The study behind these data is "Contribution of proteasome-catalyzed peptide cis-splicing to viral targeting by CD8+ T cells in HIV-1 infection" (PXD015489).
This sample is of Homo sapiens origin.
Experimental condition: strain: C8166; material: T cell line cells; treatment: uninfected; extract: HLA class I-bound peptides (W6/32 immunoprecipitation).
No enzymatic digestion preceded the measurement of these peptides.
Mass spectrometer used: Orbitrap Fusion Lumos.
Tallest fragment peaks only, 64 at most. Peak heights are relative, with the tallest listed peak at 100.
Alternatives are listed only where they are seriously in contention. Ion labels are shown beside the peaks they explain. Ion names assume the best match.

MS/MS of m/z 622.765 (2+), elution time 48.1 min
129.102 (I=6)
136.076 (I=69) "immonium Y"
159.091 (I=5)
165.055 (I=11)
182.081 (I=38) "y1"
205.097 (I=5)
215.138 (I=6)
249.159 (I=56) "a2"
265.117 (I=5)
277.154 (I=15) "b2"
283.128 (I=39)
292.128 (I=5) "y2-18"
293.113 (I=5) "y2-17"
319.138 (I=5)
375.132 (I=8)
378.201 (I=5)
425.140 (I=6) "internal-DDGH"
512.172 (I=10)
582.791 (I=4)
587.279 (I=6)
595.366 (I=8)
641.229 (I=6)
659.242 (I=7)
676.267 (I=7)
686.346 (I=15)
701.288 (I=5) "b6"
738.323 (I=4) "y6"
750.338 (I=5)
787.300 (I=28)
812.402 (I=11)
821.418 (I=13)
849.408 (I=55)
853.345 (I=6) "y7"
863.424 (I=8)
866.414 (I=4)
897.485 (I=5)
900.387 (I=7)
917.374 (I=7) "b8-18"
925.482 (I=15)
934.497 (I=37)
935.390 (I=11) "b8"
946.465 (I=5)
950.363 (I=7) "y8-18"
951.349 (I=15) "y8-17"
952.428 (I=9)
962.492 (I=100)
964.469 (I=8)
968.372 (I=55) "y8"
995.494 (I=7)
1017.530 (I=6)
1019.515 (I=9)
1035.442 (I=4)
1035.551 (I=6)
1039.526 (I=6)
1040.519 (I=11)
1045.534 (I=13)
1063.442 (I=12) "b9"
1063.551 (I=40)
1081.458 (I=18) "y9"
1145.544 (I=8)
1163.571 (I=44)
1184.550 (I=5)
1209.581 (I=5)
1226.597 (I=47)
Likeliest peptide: YLDDGHSFQY (prob. 99%)
Mods: none; Elemental formula: C57H73N13O19; Monoisotopic mass: 1243.5146 Da; Bonds covered: 7 of 9; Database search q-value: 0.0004; Source protein: Neutral alpha-glucosidase C (GANC, Q8TET4); Taxon: Homo sapiens
Probably co-isolated: VSERDVYLTY/2 at m/z 622.81, with 283.13 [y2], 587.28 [b5], 686.35 [b6], 849.41 [b7], 962.49 [b8], 1145.54 [y9]